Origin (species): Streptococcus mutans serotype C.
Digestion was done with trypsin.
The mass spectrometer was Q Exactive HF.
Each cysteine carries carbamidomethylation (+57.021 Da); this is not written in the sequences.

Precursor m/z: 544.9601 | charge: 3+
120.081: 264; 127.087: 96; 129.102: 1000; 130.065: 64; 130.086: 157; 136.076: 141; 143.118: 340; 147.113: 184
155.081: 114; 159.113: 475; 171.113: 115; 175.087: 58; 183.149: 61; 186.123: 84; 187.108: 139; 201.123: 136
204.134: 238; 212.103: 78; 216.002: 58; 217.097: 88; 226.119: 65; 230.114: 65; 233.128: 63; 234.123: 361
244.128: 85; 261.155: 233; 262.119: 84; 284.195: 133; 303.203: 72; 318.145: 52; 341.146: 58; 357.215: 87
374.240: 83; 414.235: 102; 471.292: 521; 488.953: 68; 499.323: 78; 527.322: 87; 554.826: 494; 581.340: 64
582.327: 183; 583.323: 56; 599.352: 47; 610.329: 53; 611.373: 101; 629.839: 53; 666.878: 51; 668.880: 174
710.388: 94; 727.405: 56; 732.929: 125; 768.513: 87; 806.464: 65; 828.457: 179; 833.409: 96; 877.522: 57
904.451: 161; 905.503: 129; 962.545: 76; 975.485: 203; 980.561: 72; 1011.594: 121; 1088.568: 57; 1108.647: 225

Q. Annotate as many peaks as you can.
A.
y1 +K: 147.11
y2 +G: 204.13
y3 +G: 261.16
y4 +L: 374.24
y5 +P: 471.29
y6 +Q: 599.35
y7 +Q: 727.41
y8 +T: 828.46
b2 +SV: 187.11
b3 +G: 244.13
y1-H2O: 129.10
y1-NH3: 130.09
y2-H2O: 186.12
y4-NH3: 357.22
y6-NH3: 582.33
y7-NH3: 710.39
b3-H2O: 226.12
a2: 159.11
int GPY: 318.15
immonium Y: 136.08

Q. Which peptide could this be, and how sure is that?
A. SVGPYSTITQQPLGGK
How sure: 0.99
Probably co-isolated: GLKDLPNELRPVVGK, 3+, precursor 545.66. Ions: b2 171.11, y3 303.20, b4 414.24, y5 499.32, b5 527.32, y7 768.51, y9 1011.59, y10 1108.65